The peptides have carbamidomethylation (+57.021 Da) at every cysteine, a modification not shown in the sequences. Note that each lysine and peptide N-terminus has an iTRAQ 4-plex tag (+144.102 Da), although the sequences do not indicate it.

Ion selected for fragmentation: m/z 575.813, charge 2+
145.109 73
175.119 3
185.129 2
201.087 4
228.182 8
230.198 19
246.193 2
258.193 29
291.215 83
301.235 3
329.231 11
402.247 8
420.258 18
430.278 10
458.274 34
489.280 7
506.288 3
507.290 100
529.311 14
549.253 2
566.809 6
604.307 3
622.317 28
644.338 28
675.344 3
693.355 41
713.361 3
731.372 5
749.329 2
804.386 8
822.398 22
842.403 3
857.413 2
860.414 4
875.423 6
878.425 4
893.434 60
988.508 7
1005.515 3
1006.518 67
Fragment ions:
291.22 y1 +K
420.26 y2 +E
507.29 y3 +S
622.32 y4 +D
693.36 y5 +A
822.40 y6 +E
893.43 y7 +A
258.19 b1 +L
329.23 b2 +A
458.27 b3 +E
529.31 b4 +A
644.34 b5 +D
731.37 b6 +S
860.41 b7 +E
402.25 y2-H2O
489.28 y3-H2O
604.31 y4-H2O
675.34 y5-H2O
804.39 y6-H2O
875.42 y7-H2O
713.36 b6-H2O
842.40 b7-H2O
230.20 a1
301.24 a2
430.28 a3
566.81 precursor-H2O 2+
201.09 AE internal
145.11 cleaved tag
Hits:
* LAEADSEK	0.99
PTMs: only the fixed ones; Molecular formula: C43[13C]6H83N11[15N]2O18; Residues whose order the peaks leave open: none

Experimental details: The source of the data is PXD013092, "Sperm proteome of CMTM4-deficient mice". The sample was obtained from Mus musculus. Recorded for this sample: material: sperm; itraq mix: Cmtm4 knockout and wild type. Proteins were subjected to digestion with trypsin. Acquisition was done on Q Exactive.